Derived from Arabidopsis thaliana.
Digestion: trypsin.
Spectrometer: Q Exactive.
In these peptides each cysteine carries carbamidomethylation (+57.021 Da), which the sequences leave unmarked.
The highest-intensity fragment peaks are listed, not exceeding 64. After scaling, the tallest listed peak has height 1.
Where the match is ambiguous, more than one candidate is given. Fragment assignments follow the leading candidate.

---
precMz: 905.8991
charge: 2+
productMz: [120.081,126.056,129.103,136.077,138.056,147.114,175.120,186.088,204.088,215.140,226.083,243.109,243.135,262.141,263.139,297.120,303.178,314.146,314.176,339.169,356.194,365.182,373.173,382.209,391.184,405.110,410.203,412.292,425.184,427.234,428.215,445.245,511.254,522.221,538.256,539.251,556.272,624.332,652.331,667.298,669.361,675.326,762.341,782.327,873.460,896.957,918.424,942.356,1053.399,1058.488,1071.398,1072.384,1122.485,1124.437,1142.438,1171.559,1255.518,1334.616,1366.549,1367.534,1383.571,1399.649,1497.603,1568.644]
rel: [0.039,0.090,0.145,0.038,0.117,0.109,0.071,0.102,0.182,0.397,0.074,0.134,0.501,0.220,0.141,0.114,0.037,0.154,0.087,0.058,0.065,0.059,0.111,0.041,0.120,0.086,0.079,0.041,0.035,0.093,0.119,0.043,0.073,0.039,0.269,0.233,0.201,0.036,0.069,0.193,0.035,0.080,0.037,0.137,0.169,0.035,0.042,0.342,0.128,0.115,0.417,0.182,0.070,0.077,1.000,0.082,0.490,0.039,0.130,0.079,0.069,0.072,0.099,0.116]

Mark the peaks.
mz,ion
147.114,y_1
262.141,y_2
391.184,y_3
538.256,y_4
667.298,y_5
782.327,y_6
942.356,y_7
1071.398,y_8
1142.438,y_9
1255.518,y_10
1383.571,y_11
1497.603,y_12
1568.644,y_13
243.135,b_2
314.176,b_3
428.215,b_4
556.272,b_5
669.361,b_6
129.103,y_1-H2O
373.173,y_3-H2O
1053.399,y_8-H2O
1124.437,y_9-H2O
1366.549,y_11-NH3
410.203,b_4-H2O
539.251,b_5-NH3
652.331,b_6-NH3
215.140,a_2
186.088,int(AN)
243.109,int(NQ)
314.146,int(ANQ)
356.194,int(NQL)
405.110,int(ECD)
427.234,int(ANQL)
120.081,imm(F)

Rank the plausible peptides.
LEANQLAECDEFEDK - almost certain

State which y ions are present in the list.
y1, y2, y3, y4, y5, y6, y7, y8, y9, y10, y11, y12 and y13.

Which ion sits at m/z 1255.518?
It is y_10 at m/z 1255.518: the last 10 residues (LAECDEFEDK), charge 1+.

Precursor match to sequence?
Calculated m/z: 905.8936; error: +6.0 ppm.

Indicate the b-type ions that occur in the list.
b2, b3, b4, b5 and b6.